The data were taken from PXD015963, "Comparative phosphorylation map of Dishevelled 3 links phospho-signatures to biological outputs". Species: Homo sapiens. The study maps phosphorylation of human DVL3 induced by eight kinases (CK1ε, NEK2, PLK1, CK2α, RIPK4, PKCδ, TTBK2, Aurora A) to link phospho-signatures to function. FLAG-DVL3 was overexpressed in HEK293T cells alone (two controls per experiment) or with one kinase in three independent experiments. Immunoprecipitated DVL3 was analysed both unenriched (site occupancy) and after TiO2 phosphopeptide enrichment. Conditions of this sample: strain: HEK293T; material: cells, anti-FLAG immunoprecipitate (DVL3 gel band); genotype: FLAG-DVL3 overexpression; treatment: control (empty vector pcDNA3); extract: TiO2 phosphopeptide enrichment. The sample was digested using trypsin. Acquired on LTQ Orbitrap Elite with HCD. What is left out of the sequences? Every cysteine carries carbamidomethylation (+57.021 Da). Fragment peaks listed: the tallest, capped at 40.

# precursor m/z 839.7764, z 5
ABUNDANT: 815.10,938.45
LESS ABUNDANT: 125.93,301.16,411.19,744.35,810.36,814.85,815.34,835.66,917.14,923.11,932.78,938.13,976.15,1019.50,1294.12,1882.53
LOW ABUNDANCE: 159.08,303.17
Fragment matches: no ion series assigned
Matches: no reliable match
Neutral mass: 4193.846 Da